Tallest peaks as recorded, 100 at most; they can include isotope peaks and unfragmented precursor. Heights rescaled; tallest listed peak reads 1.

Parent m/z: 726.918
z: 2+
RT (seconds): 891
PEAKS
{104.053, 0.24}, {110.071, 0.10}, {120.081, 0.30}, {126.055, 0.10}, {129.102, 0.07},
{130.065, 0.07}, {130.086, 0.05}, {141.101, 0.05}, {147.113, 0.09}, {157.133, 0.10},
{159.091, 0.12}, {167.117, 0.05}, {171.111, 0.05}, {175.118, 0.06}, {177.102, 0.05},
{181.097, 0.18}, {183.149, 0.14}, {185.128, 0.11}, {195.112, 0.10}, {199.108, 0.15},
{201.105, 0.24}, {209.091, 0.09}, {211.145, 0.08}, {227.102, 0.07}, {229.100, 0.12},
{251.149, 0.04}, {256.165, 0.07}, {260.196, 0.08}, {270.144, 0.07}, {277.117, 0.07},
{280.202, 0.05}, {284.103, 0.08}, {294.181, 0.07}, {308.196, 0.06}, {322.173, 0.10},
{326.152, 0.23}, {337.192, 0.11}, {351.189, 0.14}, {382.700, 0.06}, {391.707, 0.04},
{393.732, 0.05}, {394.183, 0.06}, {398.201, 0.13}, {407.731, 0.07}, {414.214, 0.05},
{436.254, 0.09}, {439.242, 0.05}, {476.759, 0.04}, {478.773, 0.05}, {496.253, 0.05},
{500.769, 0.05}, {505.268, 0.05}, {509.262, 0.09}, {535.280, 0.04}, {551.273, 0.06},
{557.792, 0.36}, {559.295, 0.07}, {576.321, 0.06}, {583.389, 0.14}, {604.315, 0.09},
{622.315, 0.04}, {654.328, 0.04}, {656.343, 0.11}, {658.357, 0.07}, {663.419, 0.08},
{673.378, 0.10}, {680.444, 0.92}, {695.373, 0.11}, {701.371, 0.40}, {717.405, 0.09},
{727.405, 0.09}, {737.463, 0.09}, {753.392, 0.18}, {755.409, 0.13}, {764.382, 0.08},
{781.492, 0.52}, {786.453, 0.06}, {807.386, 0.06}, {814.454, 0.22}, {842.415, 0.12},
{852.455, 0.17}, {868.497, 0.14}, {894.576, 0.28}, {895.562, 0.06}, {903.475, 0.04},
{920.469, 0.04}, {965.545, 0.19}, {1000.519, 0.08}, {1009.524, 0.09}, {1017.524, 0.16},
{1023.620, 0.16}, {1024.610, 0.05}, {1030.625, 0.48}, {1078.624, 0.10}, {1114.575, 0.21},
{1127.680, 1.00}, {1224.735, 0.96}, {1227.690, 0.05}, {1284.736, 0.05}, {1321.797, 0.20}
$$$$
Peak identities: y1+ +K at 147.11, y2+ +L at 260.20, y10+ at 1030.63, y11+ +P at 1127.68, y12+ +P at 1224.74, y13+ +P at 1321.80, b2+ +MP at 229.10, b3+ +P at 326.15, y1-H2O+ at 129.10, y1-NH3+ at 130.09, a2+ at 201.11, int. PPPGF at 496.25, imm(M) at 104.05, imm(F) at 120.08
Candidate sequences:
#1 MPPPPGFSAVVLLK (90%)
Calculated mass: 1451.8210 Da | Intensity explained: 30% | Cleavages seen: 6 of 13 | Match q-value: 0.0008 | Residues the ladder does not order: P5-L12

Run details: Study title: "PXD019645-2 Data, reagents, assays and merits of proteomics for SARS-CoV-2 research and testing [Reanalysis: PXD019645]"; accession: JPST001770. The digestion used trypsin. Spectrometer: Orbitrap Fusion Lumos.